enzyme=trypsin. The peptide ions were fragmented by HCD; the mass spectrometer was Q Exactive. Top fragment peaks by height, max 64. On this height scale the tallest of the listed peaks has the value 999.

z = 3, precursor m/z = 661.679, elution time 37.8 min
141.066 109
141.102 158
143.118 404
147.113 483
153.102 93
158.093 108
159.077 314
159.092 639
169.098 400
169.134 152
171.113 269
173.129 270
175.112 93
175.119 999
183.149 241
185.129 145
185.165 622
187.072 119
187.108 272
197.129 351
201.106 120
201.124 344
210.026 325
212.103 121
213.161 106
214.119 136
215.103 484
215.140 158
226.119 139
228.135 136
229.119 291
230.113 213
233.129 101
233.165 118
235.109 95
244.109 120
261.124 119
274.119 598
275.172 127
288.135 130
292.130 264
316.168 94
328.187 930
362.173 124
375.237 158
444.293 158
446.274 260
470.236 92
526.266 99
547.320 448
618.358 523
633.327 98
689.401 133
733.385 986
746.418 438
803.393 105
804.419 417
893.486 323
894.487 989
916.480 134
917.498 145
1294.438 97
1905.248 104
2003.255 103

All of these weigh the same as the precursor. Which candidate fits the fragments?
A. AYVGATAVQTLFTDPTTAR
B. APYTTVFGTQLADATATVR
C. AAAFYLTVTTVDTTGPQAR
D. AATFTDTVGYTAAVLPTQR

APYTTVFGTQLADATATVR, labeled B. For the b and y ions, the match counts are 3 for A, 10 for B, 2 for C and 1 for D.

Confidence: high
Peak annotations:
m/z 141.102: a(2)
m/z 158.093: y(1)-NH3
m/z 169.098: b(2)
m/z 175.119: y(1)
m/z 362.173: int(PYT)
m/z 375.237: y(3)
m/z 446.274: y(4)
m/z 547.320: y(5)
m/z 618.358: y(6)
m/z 633.327: b(6)
m/z 733.385: y(7)
m/z 804.419: y(8)
m/z 917.498: y(9)